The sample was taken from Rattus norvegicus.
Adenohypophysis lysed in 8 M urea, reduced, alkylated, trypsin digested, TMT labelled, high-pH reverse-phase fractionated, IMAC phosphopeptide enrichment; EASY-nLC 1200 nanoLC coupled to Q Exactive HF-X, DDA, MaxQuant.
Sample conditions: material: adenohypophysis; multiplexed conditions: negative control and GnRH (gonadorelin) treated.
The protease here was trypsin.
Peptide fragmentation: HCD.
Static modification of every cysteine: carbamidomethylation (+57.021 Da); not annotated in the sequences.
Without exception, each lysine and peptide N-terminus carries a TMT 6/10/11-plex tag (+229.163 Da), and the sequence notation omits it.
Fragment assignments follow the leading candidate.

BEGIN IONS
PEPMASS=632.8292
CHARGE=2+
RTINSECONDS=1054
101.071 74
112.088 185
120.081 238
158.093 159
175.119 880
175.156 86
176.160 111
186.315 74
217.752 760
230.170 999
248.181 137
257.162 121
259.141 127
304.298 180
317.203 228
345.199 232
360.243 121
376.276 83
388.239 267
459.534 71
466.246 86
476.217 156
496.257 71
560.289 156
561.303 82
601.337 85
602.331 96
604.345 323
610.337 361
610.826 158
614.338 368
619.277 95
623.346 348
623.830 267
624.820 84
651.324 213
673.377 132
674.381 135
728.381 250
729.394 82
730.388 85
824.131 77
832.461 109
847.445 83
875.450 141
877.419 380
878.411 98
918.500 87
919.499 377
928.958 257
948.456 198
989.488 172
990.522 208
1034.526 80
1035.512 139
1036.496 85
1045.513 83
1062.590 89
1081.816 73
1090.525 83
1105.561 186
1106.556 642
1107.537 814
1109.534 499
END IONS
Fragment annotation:
mz,ion
112.088,imm. R-NH3
120.081,imm. F
158.093,y1-NH3
175.119,y1
230.170,intact tag
259.141,y2-NH3
317.203,b1
360.243,a2
388.239,b2
614.338,b4
623.830,precursor-H2O²⁺
651.324,y5
728.381,b5
875.450,b6
877.419,y7
948.456,y8
989.488,b7
Interpretation: SAPENFNTR
How sure: secure, 99%
Could also be: none found
Error: +2.2 ppm
Backbone bonds with an ion: 7 of 8
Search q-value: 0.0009
Protein match: Glypican 6 (Gpc6, A0ABK0M181)
Residues: 387-395
Measured neutral mass: 1263.644 Da
Order taken from the database: P3-E4